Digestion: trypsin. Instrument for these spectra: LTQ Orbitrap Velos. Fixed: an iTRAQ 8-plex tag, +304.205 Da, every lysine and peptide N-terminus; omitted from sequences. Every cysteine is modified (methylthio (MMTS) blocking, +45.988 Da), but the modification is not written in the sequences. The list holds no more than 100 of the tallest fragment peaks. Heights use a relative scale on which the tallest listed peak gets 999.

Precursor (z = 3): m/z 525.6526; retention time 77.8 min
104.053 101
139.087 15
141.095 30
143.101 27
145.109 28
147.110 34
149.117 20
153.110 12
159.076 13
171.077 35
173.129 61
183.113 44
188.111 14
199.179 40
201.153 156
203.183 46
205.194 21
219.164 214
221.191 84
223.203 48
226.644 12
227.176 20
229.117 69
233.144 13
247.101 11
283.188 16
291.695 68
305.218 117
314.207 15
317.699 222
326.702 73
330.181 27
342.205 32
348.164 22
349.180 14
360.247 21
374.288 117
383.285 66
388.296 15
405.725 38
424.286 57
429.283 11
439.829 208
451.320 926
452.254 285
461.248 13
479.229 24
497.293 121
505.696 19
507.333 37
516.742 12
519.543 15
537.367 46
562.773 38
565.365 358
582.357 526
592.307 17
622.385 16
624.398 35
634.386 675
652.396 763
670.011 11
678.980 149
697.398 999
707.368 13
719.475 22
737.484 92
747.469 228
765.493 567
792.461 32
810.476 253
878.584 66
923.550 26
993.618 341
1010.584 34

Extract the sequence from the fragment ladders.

The precursor appears at m/z 525.6526 with charge 3+; its neutral mass is 1573.936 Da.

From the C-terminus, the y series, with water plus one proton (19.018) as its origin:
y1 451.320: +432.302 = K(+304.21)
y2 582.357: +131.037 = M
y3 697.398: +115.041 = D
y4 810.476: +113.078 = L/I
y5 923.550: +113.074 = L/I
y6 1010.584: +87.034 = S
What is left from the last y ion to MH+: 564.36 = a gap that may be F + L/I, after taking off the terminal +304.21 (this step gives no order)

b ladder (N-terminus first), start = proton (1.007):
b2 565.365: +564.358 = a gap that may be F + L/I, after taking off the terminal +304.21 (this step gives no order)
b3 652.396: +87.031 = S
b4 765.493: +113.097 = L/I
b5 878.584: +113.091 = L/I
b6 993.618: +115.034 = D
Remaining mass between the last b ion and MH+ - H2O: 563.31 = a gap that this step does not resolve

Result: [gap 564.358]SLLDMK, incomplete where a mass is shown. Any L could be I.

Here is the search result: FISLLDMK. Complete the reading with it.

- [+304.2054]-FI: calculated 564.358, observed 564.358
Calculated mass 1573.936 Da; observed 1573.936 Da.

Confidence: high, 99%
Marked peaks: imm(M) = 104.053, internal-LL-CO = 199.179, internal-LL = 227.176, internal-LD = 229.117, tag ion = 305.218, internal-ISL = 314.207, internal-LLD = 342.205, y4^2+ = 405.725, a1 = 424.286, y1 = 451.320, y6-NH3^2+ = 497.293, a2 = 537.367, b2 = 565.365, y2 = 582.357, a3 = 624.398, b3-H2O = 634.386, b3 = 652.396, y3 = 697.398, a4 = 737.484, b4-H2O = 747.469, b4 = 765.493, y4-H2O = 792.461, y4 = 810.476, b5 = 878.584, y5 = 923.550, b6 = 993.618, y6 = 1010.584